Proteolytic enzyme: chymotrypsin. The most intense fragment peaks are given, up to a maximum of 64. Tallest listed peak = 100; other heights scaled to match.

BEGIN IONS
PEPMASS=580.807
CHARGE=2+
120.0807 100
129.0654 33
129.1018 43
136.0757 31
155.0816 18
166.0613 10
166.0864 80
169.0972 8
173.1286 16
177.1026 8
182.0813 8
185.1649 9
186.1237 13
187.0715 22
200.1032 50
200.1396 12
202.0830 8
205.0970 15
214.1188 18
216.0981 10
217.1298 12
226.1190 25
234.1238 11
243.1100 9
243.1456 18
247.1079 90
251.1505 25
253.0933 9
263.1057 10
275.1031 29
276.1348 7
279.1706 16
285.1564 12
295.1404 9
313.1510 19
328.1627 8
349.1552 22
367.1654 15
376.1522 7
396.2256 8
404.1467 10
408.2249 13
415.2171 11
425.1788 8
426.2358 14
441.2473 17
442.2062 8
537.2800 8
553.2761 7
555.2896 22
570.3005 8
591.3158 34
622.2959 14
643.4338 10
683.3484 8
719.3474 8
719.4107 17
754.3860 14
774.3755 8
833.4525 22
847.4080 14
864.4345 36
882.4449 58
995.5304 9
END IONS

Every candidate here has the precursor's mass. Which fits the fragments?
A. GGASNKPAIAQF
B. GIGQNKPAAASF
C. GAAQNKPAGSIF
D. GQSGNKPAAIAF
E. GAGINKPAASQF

Option C: GAAQNKPAGSIF. Matching the b and y ions to the spectrum gives 3 for A, 2 for B, 12 for C, 2 for D and 3 for E.

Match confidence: high, 99%
What each peak is:
- 166.0864: y1
- 279.1706: y2
- 591.3158: y6
- 719.4107: y7
- 833.4525: y8
- 129.0654: b2
- 200.1032: b3
- 328.1627: b4
- 442.2062: b5
- 570.3005: b6
- 882.4449: b10
- 995.5304: b11
- 408.2249: y8-H2O++
- 425.1788: b5-NH3
- 553.2761: b6-NH3
- 864.4345: b10-H2O
- 169.0972: int. PA
- 216.0981: int. AGS
- 226.1190: int. PAG
- 243.1100: int. QN
- 243.1456: int. NK
- 313.1510: int. PAGS
- 426.2358: int. PAGSI
- 120.0807: immonium F